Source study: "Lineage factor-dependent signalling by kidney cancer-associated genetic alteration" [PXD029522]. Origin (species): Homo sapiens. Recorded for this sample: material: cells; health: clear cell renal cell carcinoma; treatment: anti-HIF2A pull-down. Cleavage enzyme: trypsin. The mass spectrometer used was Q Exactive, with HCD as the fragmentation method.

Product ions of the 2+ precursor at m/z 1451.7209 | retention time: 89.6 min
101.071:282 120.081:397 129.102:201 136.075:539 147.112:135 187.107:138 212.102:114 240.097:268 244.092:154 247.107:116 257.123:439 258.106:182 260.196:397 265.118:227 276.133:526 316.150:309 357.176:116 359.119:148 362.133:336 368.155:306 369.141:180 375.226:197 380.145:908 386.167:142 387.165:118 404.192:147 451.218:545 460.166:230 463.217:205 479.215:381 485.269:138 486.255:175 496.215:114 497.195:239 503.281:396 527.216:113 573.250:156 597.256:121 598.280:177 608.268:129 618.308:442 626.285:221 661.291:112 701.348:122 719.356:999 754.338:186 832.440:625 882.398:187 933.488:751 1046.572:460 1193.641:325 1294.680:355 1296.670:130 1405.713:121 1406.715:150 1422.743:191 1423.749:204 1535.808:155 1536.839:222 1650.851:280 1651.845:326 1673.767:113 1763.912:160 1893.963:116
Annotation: y1 +K (147.112) | y2 +L (260.196) | y3 +D (375.226) | y4 +Q (503.281) | y5 +D (618.308) | y6 +T (719.356) | y7 +L (832.440) | y8 +T (933.488) | y9 +L (1046.572) | y10 +F (1193.641) | y11 +T (1294.680) | y12 +Q (1422.743) | y14 +DL (1650.851) | b2 +YT (265.118) | b3 +D (380.145) | b4 +V (479.215) | b5 +F (626.285) | b6 +Q (754.338) | b7 +Q (882.398) | y1-H2O (129.102) | y4-H2O (485.269) | y4-NH3 (486.255) | y6-H2O (701.348) | y12-NH3 (1405.713) | b2-H2O (247.107) | b3-H2O (362.133) | b5-H2O (608.268) | a4 (451.218) | internal QE-H2O (240.097) | internal DQ (244.092) | internal QQ (257.123) | internal QE (258.106) | internal FQ (276.133) | internal TDV (316.150) | internal DLQ (357.176) | internal DQD (359.119) | internal QQE-H2O (368.155) | internal QQE (386.167) | internal FQQ (404.192) | internal TDQD (460.166) | internal TDVF (463.217) | Q immonium (101.071) | F immonium (120.081) | Y immonium (136.075) | y12-NH3 iso1 (1406.715) | y12 iso1 (1423.749) | y14 iso1 (1651.845)
Interpretation: YTDVFQQQEIDLQTFLTLTDQDLK (confidence 0.99)
Elemental formula: C130H200N30O45
Theoretical neutral mass: 2901.4284 Da
Bond coverage: 19 of 23
Protein's organism: Homo sapiens
Neutral mass: 2901.427 Da